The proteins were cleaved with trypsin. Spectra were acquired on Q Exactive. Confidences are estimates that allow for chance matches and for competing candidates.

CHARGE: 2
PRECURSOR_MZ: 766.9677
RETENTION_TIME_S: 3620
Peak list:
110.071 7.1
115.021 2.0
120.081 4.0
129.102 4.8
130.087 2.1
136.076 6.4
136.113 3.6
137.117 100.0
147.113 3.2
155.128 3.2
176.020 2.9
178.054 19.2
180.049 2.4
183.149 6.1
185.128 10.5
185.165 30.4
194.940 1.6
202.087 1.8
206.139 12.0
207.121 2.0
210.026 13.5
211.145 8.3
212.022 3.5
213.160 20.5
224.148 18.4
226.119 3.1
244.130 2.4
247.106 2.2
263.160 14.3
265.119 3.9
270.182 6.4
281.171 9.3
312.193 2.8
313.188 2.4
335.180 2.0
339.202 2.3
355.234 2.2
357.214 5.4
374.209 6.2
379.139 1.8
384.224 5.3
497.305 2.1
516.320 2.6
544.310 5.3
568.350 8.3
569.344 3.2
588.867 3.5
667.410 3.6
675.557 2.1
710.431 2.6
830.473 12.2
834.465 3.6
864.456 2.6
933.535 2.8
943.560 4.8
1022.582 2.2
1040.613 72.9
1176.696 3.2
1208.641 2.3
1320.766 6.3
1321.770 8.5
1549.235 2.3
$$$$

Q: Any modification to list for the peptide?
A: Yes, specifically a heavy SILAC label on K5 and a heavy SILAC label on R14.

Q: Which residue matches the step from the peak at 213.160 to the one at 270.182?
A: Gap 57.022: glycine (G), residue mass 57.021.

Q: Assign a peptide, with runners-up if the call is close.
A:
1. IVGSK[Label:13C(6)15N(2)]PLYVALAQR[Label:13C(6)15N(4)] (0.99)

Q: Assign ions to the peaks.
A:
- 136.076: Y immonium
- 185.128: y1
- 185.165: a2
- 213.160: b2
- 226.119: VGS-H2O internal
- 244.130: VGS internal
- 263.160: GSK[Label:13C(6)15N(2)]-H2O internal
- 270.182: b3
- 281.171: GSK[Label:13C(6)15N(2)] internal
- 313.188: y2
- 339.202: b4-H2O
- 355.234: VALA internal
- 357.214: b4
- 374.209: PLY internal
- 384.224: y3
- 497.305: y4
- 544.310: PLYVA internal
- 568.350: y5
- 588.867: y10 2+
- 667.410: y6
- 710.431: y13 2+
- 830.473: y7
- 943.560: y8
- 1040.613: y9
- 1320.766: y12
- 1321.770: y12 iso1

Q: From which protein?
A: Polyadenylate-binding protein 4 (PABPC4, Q13310), residues 357 to 370.

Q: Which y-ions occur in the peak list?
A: y1, y2, y3, y4, y5, y6, y7, y8, y9, y10, y12 and y13.